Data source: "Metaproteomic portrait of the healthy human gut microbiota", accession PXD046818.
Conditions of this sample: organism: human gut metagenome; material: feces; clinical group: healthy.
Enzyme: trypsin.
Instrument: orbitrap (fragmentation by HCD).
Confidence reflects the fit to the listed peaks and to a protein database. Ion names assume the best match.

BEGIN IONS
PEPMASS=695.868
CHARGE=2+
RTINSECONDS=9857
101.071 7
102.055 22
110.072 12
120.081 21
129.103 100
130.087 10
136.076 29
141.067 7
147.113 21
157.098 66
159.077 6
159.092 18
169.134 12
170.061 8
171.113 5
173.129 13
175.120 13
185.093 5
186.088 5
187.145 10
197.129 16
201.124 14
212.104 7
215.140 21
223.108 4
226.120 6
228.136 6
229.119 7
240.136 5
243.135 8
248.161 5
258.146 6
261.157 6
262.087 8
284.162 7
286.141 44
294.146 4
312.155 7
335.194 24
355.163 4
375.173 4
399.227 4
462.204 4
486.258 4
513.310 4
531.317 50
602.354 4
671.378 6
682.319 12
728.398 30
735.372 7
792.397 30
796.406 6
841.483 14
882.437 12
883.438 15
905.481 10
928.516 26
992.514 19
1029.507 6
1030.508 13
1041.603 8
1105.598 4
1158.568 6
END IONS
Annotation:
- 147.113: y1 +K
- 248.161: y2 +T
- 335.194: y3 +S
- 531.317: y5 +PV
- 735.372: y7 +GM[Oxidation]
- 792.397: y8 +G
- 905.481: y9 +L
- 992.514: y10 +S
- 1105.598: y11 +L
- 157.098: b2 +GV
- 286.141: b3 +E
- 399.227: b4 +L
- 486.258: b5 +S
- 130.087: y1-NH3
- 513.310: y5-H2O
- 671.378: y7-CH4SO
- 728.398: y8-CH4SO
- 841.483: y9-CH4SO
- 928.516: y10-CH4SO
- 1041.603: y11-CH4SO
- 129.103: a2
- 258.146: a3
- 169.134: int. PV-CO
- 171.113: int. LG
- 173.129: int. LS-CO
- 197.129: int. PV
- 201.124: int. LS
- 215.140: int. EL-CO
- 228.136: int. LGG
- 229.119: int. VE
- 243.135: int. EL
- 262.087: int. GGM[Oxidation]
- 284.162: int. PVS
- 375.173: int. LGGM[Oxidation]
- 102.055: imm(E)
Best match: GVELSLGGM[Oxidation]PVSTK
How sure: 99%
Bonds covered: 10 of 13
Neutral mass: 1389.721 Da
Order not fixed by the main ion series: G1-V2, G8-M9, P10-V11